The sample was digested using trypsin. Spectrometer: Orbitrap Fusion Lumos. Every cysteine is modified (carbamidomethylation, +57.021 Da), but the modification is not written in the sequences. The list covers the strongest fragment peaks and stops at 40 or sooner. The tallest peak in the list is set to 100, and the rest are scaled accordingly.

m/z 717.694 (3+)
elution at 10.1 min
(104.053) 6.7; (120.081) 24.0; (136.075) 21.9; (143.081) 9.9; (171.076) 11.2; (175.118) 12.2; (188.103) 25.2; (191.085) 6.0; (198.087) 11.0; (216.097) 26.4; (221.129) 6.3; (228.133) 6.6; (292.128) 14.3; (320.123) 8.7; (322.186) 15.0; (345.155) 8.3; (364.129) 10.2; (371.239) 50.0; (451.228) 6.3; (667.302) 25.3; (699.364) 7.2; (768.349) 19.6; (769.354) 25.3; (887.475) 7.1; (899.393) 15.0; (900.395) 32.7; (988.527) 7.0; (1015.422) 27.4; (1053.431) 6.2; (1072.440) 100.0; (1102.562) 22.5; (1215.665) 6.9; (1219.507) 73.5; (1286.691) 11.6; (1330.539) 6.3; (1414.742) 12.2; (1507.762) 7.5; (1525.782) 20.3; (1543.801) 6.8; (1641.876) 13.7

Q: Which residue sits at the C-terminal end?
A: Arginine, symbol R.

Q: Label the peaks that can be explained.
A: 104.053 immonium M | 136.075 immonium Y | 175.118 y1 | 191.085 a2 | 364.129 b3-H2O | 371.239 y3 | 699.364 y12-NH3++ | 887.475 y7 | 988.527 y8 | 1102.562 y9 | 1215.665 y10 | 1286.691 y11 | 1414.742 y12 | 1525.782 y13-NH3 | 1641.876 y14

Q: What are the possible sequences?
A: MSYQVQQAINTCLKDPVR - 99%

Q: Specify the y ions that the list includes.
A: y1, y3, y7, y8, y9, y10, y11, y12 and y14.

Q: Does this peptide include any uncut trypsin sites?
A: 1 missed: after K14.

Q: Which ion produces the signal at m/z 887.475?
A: m/z 887.475 corresponds to y7, i.e. the last 7 residues (CLKDPVR), charge 1+.